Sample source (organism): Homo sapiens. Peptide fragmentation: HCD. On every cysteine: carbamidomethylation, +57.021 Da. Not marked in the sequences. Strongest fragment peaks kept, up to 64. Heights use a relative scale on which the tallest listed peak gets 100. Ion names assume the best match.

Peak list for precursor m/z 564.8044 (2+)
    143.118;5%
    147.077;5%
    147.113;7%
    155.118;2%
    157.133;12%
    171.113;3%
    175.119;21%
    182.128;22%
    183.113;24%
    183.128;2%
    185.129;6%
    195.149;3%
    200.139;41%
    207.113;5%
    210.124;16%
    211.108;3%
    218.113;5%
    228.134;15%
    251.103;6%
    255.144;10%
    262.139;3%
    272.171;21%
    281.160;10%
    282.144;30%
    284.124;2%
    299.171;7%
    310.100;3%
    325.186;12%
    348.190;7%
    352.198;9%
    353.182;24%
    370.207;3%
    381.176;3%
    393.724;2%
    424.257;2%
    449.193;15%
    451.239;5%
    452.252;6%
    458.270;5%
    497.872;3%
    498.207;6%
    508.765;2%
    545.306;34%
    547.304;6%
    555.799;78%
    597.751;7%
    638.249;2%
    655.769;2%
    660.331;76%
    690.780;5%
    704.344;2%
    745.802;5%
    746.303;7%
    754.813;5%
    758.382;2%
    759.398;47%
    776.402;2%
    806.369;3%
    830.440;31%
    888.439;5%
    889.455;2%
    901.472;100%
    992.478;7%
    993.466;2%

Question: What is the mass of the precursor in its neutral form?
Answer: Taking the proton mass 1.00728 off the m/z and then multiplying by 2 gives 1127.594 Da.

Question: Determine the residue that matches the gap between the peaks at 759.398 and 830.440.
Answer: A residue mass of 71.037, that of alanine (A), matches the observed gap of 71.042.

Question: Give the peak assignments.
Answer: internal VA-CO = 143.118, internal VA = 171.113, y1 = 175.119, a2 = 200.139, b2-H2O = 210.124, b2-NH3 = 211.108, b2 = 228.134, y2-NH3 = 255.144, y2 = 272.171, b3-H2O = 281.160, b3-NH3 = 282.144, b3 = 299.171, b4-H2O = 352.198, b4-NH3 = 353.182, b4 = 370.207, y9++ = 451.239, b5-NH3 = 452.252, y4 = 458.270, y5 = 545.306, parent-H2O++ = 555.799, y6 = 660.331, y7 = 759.398, y8 = 830.440, y9 = 901.472

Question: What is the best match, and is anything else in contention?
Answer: QVAAVDSSVPR, very high, 99%

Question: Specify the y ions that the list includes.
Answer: y1, y2, y4, y5, y6, y7, y8 and y9.